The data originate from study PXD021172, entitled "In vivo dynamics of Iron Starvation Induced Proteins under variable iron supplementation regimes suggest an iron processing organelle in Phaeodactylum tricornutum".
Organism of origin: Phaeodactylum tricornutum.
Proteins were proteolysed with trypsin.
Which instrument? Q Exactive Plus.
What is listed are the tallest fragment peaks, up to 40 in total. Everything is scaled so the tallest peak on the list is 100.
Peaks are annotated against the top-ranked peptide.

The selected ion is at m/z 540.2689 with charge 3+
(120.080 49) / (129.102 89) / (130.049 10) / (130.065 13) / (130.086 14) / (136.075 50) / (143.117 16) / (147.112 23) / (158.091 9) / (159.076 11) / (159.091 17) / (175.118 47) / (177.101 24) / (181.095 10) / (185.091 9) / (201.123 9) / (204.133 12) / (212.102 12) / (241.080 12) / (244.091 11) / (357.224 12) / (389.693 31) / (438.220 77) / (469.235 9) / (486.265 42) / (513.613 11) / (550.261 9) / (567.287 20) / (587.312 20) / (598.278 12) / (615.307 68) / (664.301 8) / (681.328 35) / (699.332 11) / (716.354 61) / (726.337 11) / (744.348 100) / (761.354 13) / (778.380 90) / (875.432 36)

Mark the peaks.
ion	m/z
y1	175.118
y4	567.287
y5	681.328
y6	778.380
y6^2	389.693
y7	875.432
y7^2	438.220
b3	357.224
b4	486.265
b5	615.307
b6	744.348
y1-NH3	158.091
y4-NH3	550.261
y5-NH3	664.301
y6-NH3	761.354
b4-NH3	469.235
b5-NH3	598.278
b6-H2O	726.337
a5	587.312
a6	716.354
SL internal	201.123
PN internal	212.102
immonium Y	136.075

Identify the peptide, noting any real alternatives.
RSLEEEPPNQYTR
Assignment confidence: highly likely

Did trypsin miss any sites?
Uncut after R1; total 1.

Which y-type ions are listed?
y1, y4, y5, y6 and y7.